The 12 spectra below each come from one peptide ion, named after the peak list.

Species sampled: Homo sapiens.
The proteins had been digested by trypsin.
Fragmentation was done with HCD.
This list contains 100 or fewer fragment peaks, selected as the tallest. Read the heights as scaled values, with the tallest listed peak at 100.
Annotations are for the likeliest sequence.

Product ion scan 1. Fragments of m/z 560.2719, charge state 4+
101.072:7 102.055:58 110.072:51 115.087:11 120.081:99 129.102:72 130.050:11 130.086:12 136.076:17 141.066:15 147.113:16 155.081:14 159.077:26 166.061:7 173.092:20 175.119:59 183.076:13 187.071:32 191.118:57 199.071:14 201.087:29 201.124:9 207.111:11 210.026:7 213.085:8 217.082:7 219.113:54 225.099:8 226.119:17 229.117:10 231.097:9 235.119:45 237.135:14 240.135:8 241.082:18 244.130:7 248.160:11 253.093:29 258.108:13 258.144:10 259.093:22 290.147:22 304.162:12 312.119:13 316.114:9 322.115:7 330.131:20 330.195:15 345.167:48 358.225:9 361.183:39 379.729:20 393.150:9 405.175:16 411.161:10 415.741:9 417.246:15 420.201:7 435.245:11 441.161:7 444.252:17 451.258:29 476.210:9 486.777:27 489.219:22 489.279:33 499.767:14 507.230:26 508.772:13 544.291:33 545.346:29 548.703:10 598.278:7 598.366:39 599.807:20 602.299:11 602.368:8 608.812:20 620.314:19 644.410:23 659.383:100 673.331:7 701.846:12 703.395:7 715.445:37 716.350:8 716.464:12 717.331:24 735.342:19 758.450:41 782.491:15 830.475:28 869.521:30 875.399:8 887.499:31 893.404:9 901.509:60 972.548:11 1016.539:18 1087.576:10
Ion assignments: 175.12 y1, 304.16 y2, 361.18 y3, 489.28 y4, 602.37 y5, 659.38 y6, 330.20 y6^2, 758.45 y7, 379.73 y7^2, 887.50 y8, 444.25 y8^2, 1016.54 y9, 508.77 y9^2, 1087.58 y10, 544.29 y10^2, 608.81 y11^2, 673.33 y12^2, 701.85 y13^2, 235.12 b2, 420.20 b4, 507.23 b5, 620.31 b6, 735.34 b7, 893.40 b9, 875.40 b17^2, 435.25 y8-H2O^2, 499.77 y9-H2O^2, 599.81 y11-H2O^2, 345.17 b3-H2O, 489.22 b5-H2O, 602.30 b6-H2O, 717.33 b7-H2O, 240.14 internal GSL-H2O, 258.14 internal GSL, 312.12 internal EEA-H2O, 316.11 internal GEE, 330.13 internal EEA, 101.07 imm. Q, 102.06 imm. E, 110.07 imm. H
Peptide: HPQGSLDTGEEAEEVGLKGER 0.99

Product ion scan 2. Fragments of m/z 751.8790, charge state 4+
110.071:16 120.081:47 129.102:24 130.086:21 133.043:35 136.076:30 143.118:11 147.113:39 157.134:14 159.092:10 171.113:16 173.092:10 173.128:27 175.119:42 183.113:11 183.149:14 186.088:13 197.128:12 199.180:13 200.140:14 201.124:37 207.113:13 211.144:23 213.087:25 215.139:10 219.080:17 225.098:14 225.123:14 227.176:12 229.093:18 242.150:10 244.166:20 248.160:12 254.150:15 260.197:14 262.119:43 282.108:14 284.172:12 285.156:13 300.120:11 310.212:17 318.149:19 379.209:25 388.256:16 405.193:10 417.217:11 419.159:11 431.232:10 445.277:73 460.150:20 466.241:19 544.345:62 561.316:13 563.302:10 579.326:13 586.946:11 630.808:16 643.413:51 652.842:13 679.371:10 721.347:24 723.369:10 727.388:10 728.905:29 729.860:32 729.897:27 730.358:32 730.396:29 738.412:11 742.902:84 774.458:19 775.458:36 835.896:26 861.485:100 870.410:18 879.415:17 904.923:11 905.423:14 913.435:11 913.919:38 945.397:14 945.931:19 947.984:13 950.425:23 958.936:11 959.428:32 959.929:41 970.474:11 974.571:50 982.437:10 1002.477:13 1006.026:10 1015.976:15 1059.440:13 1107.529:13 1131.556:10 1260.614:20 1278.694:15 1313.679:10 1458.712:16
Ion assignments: 147.11 y1, 260.20 y2, 388.26 y3, 445.28 y4, 544.35 y5, 643.41 y6, 774.46 y7, 861.49 y8, 974.57 y9, 242.15 b2, 379.21 b3, 466.24 b4, 579.33 b5, 1131.56 b10, 1260.61 b11, 630.81 b11^2, 1458.71 b13, 729.86 b13^2, 835.90 b15^2, 879.42 b16^2, 959.43 b17^2, 1015.98 b18^2, 129.10 y1-H2O, 130.09 y1-NH3, 225.12 b2-NH3, 561.32 b5-H2O, 431.23 b8-H2O^2, 721.35 b13-NH3^2, 870.41 b16-H2O^2, 950.43 b17-H2O^2, 1107.53 b20-NH3^2, 282.11 internal PDS-H2O, 285.16 internal VGQ, 300.12 internal PDS, 318.15 internal SMV, 417.22 internal SMVV, 460.15 internal PDSC[+57.0215], 110.07 imm. H, 133.04 imm. C(cam), 730.36 b13^2 13C, 959.93 b17^2 13C
Peptide: IQHSITAQDHQ[+0.9840]PTPDSC[+57.0215]IISMVVGQLK 0.90 or IQHSITAQ[+0.9840]DHQPTPDSC[+57.0215]IISMVVGQLK 0.10
Localization is not certain.

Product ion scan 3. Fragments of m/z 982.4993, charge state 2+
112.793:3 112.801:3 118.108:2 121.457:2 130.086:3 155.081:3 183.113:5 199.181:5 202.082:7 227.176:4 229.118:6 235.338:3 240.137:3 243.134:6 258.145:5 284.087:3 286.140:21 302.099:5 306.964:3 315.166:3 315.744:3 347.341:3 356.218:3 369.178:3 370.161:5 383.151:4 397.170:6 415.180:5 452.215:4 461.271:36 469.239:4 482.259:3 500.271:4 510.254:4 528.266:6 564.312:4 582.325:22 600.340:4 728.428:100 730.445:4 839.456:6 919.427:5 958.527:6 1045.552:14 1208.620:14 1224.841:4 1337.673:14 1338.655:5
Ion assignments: 461.27 y4, 728.43 y7, 958.53 y9, 1045.55 y10, 1208.62 y11, 1337.67 y12, 286.14 b3, 528.27 b5, 130.09 y1-NH3, 839.46 y8-H2O, 510.25 b5-H2O, 258.15 a3, 500.27 a5, 155.08 internal PG, 199.18 internal LL-CO, 202.08 internal SN, 227.18 internal LL, 229.12 internal DL, 243.13 internal LE, 315.17 internal ISN, 356.22 internal LLE, 415.18 internal STEP, 469.24 internal PGISN, 582.33 internal PGISNI
Peptide: GDLLEVEYSTEPGISNIK 0.85 or other 0.15

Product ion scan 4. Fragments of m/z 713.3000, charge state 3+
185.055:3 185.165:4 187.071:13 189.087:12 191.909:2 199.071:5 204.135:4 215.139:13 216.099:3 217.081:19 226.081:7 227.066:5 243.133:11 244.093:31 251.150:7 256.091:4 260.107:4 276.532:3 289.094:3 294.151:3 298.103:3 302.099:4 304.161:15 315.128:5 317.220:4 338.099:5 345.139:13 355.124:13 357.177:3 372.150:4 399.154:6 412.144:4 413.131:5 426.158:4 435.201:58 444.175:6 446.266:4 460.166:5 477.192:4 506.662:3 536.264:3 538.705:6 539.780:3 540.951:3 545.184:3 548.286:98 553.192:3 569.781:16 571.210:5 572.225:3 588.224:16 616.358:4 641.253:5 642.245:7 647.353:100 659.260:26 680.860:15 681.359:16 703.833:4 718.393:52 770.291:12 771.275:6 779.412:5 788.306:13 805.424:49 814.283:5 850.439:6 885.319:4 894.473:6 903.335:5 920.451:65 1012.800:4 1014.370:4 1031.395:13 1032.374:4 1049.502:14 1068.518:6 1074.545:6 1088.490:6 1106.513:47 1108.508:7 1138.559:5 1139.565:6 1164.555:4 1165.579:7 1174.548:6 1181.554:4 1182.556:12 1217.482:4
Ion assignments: 304.16 y2, 435.20 y3, 548.29 y4, 647.35 y5, 718.39 y6, 805.42 y7, 920.45 y8, 1049.50 y9, 1106.51 y10, 217.08 b2, 345.14 b3, 460.17 b4, 588.22 b5, 659.26 b6, 788.31 b7, 903.34 b8, 1032.37 b9, 199.07 b2-H2O, 641.25 b6-H2O, 770.29 b7-H2O, 771.28 b7-NH3, 885.32 b8-H2O, 1014.37 b9-H2O, 189.09 a2, 187.07 internal EG, 216.10 internal QD-CO, 244.09 internal QD, 302.10 internal N[+0.9840]EG, 315.13 internal DQA, 372.15 internal QDQ, 444.18 internal DQAE
Peptide: SEQDQAEN[+0.9840]EGEDSAVLMER 0.98

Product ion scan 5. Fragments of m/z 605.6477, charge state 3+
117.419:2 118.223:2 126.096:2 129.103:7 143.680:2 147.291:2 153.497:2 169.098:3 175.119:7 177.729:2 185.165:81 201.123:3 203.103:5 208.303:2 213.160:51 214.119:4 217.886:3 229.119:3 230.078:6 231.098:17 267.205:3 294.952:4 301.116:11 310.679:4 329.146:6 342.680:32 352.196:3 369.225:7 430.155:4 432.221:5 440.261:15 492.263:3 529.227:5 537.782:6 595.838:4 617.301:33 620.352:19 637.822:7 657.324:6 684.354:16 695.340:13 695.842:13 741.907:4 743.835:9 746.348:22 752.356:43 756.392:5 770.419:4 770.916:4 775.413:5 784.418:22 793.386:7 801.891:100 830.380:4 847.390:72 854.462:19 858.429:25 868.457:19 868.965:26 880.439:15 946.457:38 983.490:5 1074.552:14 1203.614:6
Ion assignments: 175.12 y1, 432.22 y3, 617.30 y5, 746.35 y6, 847.39 y7, 946.46 y8, 1074.55 y9, 537.78 y9^2, 637.82 y11^2, 695.34 y12^2, 752.36 y13^2, 801.89 y14^2, 858.43 y15^2, 213.16 b2, 756.39 b14^2, 743.84 y13-NH3^2, 793.39 y14-NH3^2, 185.17 a2, 201.12 internal VT, 203.10 internal TE-CO, 214.12 internal VN, 230.08 internal ND, 231.10 internal TE, 301.12 internal NDA, 329.15 internal VND, 430.16 internal NDAQ[+0.9840], 695.84 y12^2 13C
Peptide: VLVNDAQ[+0.9840]KVTEGQQER 0.99

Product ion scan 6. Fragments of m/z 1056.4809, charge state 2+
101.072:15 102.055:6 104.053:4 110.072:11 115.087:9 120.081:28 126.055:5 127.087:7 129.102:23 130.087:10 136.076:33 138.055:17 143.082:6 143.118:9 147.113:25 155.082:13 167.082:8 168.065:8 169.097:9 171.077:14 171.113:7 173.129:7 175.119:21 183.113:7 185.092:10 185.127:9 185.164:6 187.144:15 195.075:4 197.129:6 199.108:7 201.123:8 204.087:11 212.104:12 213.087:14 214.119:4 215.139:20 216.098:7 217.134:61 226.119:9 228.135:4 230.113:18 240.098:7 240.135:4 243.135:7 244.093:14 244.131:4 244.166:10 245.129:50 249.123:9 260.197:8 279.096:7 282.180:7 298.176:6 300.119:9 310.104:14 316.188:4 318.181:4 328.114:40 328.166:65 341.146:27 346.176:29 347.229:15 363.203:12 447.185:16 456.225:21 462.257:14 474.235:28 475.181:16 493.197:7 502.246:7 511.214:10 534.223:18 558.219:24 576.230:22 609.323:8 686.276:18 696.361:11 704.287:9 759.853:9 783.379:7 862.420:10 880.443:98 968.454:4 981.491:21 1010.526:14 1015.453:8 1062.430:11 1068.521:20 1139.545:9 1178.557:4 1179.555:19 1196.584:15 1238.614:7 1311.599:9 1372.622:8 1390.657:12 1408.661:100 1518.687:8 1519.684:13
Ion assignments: 147.11 y1, 260.20 y2, 347.23 y3, 462.26 y4, 609.32 y5, 696.36 y6, 783.38 y7, 880.44 y8, 981.49 y9, 1068.52 y10, 1196.58 y11, 1311.60 y12, 1408.66 y13, 328.11 b3, 475.18 b4, 576.23 b5, 704.29 b6, 129.10 y1-H2O, 130.09 y1-NH3, 862.42 y8-H2O, 1178.56 y11-H2O, 1179.56 y11-NH3, 1390.66 y13-H2O, 1518.69 y14-H2O, 1519.68 y14-NH3, 759.85 y14-H2O^2, 310.10 b3-H2O, 558.22 b5-H2O, 686.28 b6-H2O, 300.12 a3, 447.19 a4, 167.08 internal PS-H2O, 171.11 internal TP-CO, 173.13 internal SL-CO, 183.11 internal SL-H2O, 185.09 internal PS, 199.11 internal TP, 201.12 internal SL, 212.10 internal TQ-H2O, 213.09 internal DP, 216.10 internal QS, 217.13 internal PF-CO, 226.12 internal QP, 230.11 internal TQ, 244.09 internal DQ, 245.13 internal PF, 249.12 internal FT, 328.17 internal PFT-H2O, 341.15 internal QPD, 346.18 internal PFT, 474.24 internal PFTQ, 534.22 internal PSSFD, 101.07 imm. Q, 120.08 imm. F
Peptide: DDPFTQPDQSTPSSFDSLK 0.95 or DPDFTQPDQSTPSSFDSLK 0.05
The peaks leave doubt about the order of one residue pair.

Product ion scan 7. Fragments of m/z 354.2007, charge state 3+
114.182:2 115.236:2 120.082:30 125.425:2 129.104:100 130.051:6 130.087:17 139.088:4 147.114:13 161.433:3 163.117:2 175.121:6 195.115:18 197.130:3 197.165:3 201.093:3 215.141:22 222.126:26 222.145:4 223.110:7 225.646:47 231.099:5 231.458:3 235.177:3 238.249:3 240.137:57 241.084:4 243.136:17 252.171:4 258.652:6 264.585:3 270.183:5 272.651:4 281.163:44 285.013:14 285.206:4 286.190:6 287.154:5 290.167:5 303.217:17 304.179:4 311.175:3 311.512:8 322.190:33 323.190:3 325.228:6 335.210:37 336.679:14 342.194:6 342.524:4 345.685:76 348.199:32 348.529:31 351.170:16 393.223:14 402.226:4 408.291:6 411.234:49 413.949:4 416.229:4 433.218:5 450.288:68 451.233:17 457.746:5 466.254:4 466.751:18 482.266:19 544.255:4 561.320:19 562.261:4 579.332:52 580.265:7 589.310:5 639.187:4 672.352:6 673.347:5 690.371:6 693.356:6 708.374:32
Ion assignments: 147.11 y1, 303.22 y2, 450.29 y3, 225.65 y3^2, 579.33 y4, 290.17 y4^2, 708.37 y5, 411.23 y6^2, 240.14 b2, 482.27 b4, 457.75 b7^2, 129.10 y1-H2O, 130.09 y1-NH3, 285.21 y2-H2O, 286.19 y2-NH3, 561.32 y4-H2O, 281.16 y4-H2O^2, 690.37 y5-H2O, 345.69 y5-H2O^2, 402.23 y6-H2O^2, 222.13 b2-H2O, 223.11 b2-NH3, 335.21 b3-H2O, 325.23 a3, 348.20 p-H2O^3, 348.53 p-NH3^3, 215.14 internal LE-CO, 243.14 internal LE, 304.18 internal FR, 120.08 imm. F
Peptide: [-17.0265]-QKLEEFRK 0.99

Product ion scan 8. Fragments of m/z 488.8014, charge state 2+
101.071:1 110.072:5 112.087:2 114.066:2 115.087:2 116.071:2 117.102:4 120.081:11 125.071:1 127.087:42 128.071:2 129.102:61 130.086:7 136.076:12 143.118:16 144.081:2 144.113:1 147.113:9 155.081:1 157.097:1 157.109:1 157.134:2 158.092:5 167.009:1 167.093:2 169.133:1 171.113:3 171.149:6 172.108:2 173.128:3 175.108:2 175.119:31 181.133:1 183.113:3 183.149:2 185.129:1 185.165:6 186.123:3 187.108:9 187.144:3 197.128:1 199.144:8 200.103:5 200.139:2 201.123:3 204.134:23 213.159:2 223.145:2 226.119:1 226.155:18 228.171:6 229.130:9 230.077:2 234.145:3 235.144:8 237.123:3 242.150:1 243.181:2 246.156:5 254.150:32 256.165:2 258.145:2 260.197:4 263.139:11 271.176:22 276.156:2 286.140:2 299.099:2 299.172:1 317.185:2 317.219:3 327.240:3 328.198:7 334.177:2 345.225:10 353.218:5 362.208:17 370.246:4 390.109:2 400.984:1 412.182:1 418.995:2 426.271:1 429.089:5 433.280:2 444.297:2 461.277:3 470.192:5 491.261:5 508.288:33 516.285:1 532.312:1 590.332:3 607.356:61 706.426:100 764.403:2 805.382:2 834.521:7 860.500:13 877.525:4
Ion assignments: 175.12 y1, 246.16 y2, 345.23 y3, 508.29 y4, 607.36 y5, 706.43 y6, 834.52 y7, 271.18 b2, 370.25 b3, 157.11 y1-H2O, 158.09 y1-NH3, 229.13 y2-NH3, 328.20 y3-NH3, 491.26 y4-NH3, 590.33 y5-NH3, 254.15 b2-NH3, 353.22 b3-NH3, 226.16 b4-H2O^2, 115.09 a1, 243.18 a2, 143.12 internal VA-CO, 171.11 internal VA, 171.15 internal VV-CO, 199.14 internal VV, 228.17 internal KV, 235.14 internal VY-CO, 263.14 internal VY, 327.24 internal KVV, 334.18 internal YVA, 362.21 internal VVY, 461.28 internal VVYV, 112.09 imm. R-NH3, 136.08 imm. Y
Peptide: [+43.0058]-VKVVYVAR 0.99

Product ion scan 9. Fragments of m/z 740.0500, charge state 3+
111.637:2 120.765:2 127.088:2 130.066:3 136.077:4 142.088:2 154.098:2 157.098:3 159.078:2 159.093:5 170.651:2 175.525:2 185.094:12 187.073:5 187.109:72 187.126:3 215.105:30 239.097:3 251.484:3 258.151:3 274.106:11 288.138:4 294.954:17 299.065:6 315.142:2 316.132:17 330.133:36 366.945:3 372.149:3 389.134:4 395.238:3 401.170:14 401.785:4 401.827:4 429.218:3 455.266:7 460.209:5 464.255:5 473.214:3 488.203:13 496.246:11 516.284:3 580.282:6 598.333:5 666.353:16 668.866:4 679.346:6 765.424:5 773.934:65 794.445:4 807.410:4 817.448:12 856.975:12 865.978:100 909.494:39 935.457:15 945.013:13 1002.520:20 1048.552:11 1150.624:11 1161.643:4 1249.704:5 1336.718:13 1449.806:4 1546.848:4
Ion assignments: 496.25 y4, 666.35 y6, 794.45 y7, 1150.62 y10, 1336.72 y12, 668.87 y12^2, 1449.81 y13, 1546.85 y14, 773.93 y14^2, 817.45 y15^2, 865.98 y16^2, 909.49 y17^2, 945.01 y18^2, 1002.52 y19^2, 215.11 b2, 330.13 b3, 401.17 b4, 488.20 b5, 765.42 y14-NH3^2, 856.98 y16-H2O^2, 187.11 a2, 460.21 a5, 157.10 internal SP-CO, 159.08 internal AS, 185.09 internal SP, 187.07 internal DA, 274.11 internal DAS, 136.08 imm. Y
Peptide: DVDASPSPLSVQDLKGLGYEK 0.99

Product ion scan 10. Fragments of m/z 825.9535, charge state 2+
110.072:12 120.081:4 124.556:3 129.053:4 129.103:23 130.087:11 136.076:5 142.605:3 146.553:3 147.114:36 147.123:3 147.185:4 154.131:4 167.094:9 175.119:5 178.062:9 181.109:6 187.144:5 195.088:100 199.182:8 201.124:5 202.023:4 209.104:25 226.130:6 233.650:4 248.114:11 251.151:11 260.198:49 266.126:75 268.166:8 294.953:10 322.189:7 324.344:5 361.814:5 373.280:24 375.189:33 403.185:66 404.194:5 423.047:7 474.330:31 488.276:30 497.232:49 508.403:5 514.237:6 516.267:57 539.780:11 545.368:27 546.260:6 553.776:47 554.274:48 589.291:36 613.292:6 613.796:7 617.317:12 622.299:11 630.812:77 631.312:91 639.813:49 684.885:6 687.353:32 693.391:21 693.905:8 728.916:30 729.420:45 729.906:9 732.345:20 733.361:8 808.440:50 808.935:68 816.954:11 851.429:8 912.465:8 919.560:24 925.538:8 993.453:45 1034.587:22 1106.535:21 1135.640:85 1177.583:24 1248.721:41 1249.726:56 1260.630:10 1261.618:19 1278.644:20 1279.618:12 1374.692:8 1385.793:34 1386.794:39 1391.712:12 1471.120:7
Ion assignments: 147.11 y1, 260.20 y2, 373.28 y3, 474.33 y4, 545.37 y5, 919.56 y8, 1034.59 y9, 1135.64 y10, 1248.72 y11, 1385.79 y12, 693.39 y12^2, 728.92 y13^2, 195.09 b2, 266.13 b3, 403.19 b4, 516.27 b5, 617.32 b6, 732.35 b7, 993.45 b9, 497.23 b9^2, 1106.54 b10, 553.78 b10^2, 1177.58 b11, 589.29 b11^2, 1278.64 b12, 639.81 b12^2, 1391.71 b13, 129.10 y1-H2O, 130.09 y1-NH3, 684.89 y12-NH3^2, 248.11 b3-H2O, 1260.63 b12-H2O, 1261.62 b12-NH3, 630.81 b12-H2O^2, 631.31 b12-NH3^2, 1374.69 b13-NH3, 687.35 b13-H2O^2, 167.09 a2, 375.19 a4, 488.28 a5, 816.95 p-H2O^2, 181.11 internal HA-CO, 209.10 internal HA, 251.15 internal HL, 322.19 internal AHL, 110.07 imm. H, 120.08 imm. F, 554.27 b10^2 13C, 729.42 y13^2 13C, 1249.73 y11 13C, 1386.79 y12 13C
Peptide: GHAHLTDFNIATIIK 0.99

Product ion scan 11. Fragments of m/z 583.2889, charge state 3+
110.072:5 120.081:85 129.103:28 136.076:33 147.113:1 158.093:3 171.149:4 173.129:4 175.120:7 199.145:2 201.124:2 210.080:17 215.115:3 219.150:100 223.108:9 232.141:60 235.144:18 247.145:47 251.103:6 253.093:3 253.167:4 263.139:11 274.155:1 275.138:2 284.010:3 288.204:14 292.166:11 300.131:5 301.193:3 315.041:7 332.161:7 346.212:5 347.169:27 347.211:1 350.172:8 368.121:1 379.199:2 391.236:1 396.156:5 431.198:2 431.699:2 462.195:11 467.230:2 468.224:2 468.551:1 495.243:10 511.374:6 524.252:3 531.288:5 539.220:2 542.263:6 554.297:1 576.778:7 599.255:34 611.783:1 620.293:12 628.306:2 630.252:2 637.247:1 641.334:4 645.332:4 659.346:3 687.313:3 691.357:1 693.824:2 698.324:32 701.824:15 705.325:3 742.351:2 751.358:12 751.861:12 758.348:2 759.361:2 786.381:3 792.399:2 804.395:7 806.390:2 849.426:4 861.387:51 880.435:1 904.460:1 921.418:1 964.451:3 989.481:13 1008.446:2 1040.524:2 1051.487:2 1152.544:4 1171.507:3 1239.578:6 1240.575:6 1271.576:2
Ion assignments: 175.12 y1, 232.14 y2, 347.17 y3, 462.20 y4, 599.26 y5, 300.13 y5^2, 698.32 y6, 861.39 y7, 431.20 y7^2, 989.48 y8, 495.24 y8^2, 1152.54 y9, 576.78 y9^2, 1239.58 y10, 620.29 y10^2, 701.82 y11^2, 751.36 y12^2, 247.15 b2, 346.21 b3, 158.09 y1-NH3, 215.12 y2-NH3, 611.78 y10-NH3^2, 742.35 y12-H2O^2, 219.15 a2, 171.15 internal VV-CO, 199.15 internal VV, 223.11 internal YS-CO, 235.14 internal VY-CO, 251.10 internal YS, 253.09 internal HD, 263.14 internal VY, 292.17 internal YK, 332.16 internal VYS-H2O, 350.17 internal VYS, 368.12 internal HDD, 379.20 internal SYK, 391.24 internal KYV, 542.26 internal YSYK, 554.30 internal YKYV, 110.07 imm. H, 120.08 imm. F, 136.08 imm. Y, 431.70 y7^2 13C, 751.86 y12^2 13C, 1240.58 y10 13C
Peptide: FVVYSYKYVHDDGR 0.99

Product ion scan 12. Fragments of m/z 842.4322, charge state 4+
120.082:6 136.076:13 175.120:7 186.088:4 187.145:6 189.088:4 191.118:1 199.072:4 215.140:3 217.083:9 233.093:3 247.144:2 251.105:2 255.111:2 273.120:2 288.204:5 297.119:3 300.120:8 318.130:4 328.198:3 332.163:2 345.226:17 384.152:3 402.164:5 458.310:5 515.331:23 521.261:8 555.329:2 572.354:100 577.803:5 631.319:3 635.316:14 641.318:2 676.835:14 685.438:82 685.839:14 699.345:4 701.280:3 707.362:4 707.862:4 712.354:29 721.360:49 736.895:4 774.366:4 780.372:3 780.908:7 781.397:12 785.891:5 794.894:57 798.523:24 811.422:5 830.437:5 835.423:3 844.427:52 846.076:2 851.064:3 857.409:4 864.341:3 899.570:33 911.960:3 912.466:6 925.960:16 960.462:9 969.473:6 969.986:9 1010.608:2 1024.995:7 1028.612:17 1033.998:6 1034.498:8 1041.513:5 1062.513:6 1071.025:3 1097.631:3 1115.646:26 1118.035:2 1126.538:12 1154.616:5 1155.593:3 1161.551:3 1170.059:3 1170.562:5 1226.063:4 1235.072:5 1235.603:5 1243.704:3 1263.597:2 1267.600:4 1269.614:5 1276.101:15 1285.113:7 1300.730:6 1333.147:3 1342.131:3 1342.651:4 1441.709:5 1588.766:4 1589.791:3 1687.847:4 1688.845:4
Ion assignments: 175.12 y1, 288.20 y2, 345.23 y3, 458.31 y4, 515.33 y5, 572.35 y6, 685.44 y7, 798.52 y8, 899.57 y9, 1028.61 y10, 1115.65 y11, 1243.70 y12, 1300.73 y13, 811.42 b7, 912.47 b8, 1041.51 b9, 521.26 b9^2, 577.80 b10^2, 635.32 b11^2, 685.84 b12^2, 1441.71 b13, 721.36 b13^2, 1588.77 b14, 794.89 b14^2, 1687.85 b15, 844.43 b15^2, 925.96 b16^2, 969.47 b17^2, 1034.00 b18^2, 1062.51 b19^2, 1126.54 b20^2, 1170.06 b21^2, 780.37 b21^3, 328.20 y3-NH3, 555.33 y6-NH3, 1010.61 y10-H2O, 1097.63 y11-H2O, 676.84 b12-H2O^2, 712.35 b13-H2O^2, 785.89 b14-H2O^2, 835.42 b15-H2O^2, 960.46 b17-H2O^2, 1025.00 b18-H2O^2, 1161.55 b21-NH3^2, 1226.06 b22-NH3^2, 1276.10 b23-H2O^2, 191.12 a2, 186.09 internal GQ, 187.15 internal TI-CO, 189.09 internal DT-CO, 199.07 internal DT-H2O, 215.14 internal TI, 217.08 internal DT, 233.09 internal YS-H2O, 247.14 internal FV, 251.11 internal YS, 255.11 internal GQS-H2O, 273.12 internal GQS, 300.12 internal SET-H2O, 318.13 internal SET, 402.16 internal SEGQ, 120.08 imm. F, 136.08 imm. Y, 1034.50 b18^2 13C, 1170.56 b21^2 13C, 1688.85 b15 13C
Peptide: AFLERGHTEIDTAFVYSEGQSETILGGLGLR 0.90